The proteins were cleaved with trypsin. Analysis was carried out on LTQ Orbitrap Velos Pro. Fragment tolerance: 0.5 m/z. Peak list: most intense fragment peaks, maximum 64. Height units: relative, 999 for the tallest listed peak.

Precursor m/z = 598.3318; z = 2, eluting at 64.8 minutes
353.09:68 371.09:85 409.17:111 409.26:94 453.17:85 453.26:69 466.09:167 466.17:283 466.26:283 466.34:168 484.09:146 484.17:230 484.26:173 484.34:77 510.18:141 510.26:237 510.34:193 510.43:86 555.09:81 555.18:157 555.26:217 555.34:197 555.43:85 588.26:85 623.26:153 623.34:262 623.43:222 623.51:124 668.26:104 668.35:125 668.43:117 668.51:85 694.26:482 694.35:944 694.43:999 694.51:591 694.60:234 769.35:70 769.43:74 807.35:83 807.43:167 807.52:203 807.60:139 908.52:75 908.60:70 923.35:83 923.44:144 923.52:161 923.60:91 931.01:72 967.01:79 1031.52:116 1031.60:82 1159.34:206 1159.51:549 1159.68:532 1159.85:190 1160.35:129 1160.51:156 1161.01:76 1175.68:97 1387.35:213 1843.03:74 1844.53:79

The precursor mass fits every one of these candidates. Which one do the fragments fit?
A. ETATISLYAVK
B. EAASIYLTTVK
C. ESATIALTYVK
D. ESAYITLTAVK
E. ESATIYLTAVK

Answer: C

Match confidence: very strong, 99%
Annotation: 409.17 is y3, 510.26 is y4, 623.34 is y5, 694.43 is y6, 807.52 is y7, 908.52 is y8, 371.09 is b4-H2O, 484.17 is b5-H2O, 555.26 is b6-H2O, 668.35 is b7-H2O, 769.43 is b8-H2O, 1031.52 is b10-H2O